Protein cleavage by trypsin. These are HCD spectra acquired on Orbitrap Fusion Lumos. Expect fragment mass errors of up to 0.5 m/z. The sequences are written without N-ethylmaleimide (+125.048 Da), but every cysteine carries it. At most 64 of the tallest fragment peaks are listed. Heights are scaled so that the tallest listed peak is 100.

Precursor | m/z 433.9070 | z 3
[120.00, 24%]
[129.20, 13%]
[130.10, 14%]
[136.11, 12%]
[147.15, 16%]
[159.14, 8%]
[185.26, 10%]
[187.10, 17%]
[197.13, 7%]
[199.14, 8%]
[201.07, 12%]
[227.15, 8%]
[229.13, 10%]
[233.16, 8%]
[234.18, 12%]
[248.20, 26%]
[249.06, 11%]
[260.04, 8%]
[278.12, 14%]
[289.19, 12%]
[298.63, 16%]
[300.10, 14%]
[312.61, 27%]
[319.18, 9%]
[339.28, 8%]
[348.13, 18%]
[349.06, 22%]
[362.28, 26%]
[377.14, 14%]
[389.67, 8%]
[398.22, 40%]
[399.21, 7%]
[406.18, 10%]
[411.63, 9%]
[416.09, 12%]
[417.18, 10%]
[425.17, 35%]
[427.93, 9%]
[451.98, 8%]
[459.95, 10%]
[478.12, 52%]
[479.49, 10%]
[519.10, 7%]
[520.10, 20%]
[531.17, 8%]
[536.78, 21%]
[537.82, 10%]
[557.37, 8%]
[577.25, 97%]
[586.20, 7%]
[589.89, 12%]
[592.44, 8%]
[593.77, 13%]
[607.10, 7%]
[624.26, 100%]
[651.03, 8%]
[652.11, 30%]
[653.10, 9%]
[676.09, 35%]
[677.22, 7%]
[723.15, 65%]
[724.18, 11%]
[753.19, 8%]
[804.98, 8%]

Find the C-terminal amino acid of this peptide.
Lysine, i.e. K.

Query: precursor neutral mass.
Subtract 1.00728 from the m/z and multiply the result by 3: 1298.699 Da.

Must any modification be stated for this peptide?
Nope.

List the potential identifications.
GARLPEVIDAMK, almost certain

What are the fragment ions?
mz,ion
129.20,b2 or y1-H2O
147.15,y1
248.20,b5++
260.04,y2-H2O
278.12,y2
289.19,y5++
312.61,b6++
349.06,y3
362.28,b7++
398.22,b4
399.21,b4 13C
427.93,p-H2O+++
451.98,y8++
577.25,y5
586.20,y10++
624.26,b6
676.09,y6
677.22,y6 13C
723.15,b7
724.18,b7 13C

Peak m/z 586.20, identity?
That peak, m/z 586.20, is y10++: the last 10 residues (RLPEVIDAMK), charge 2+.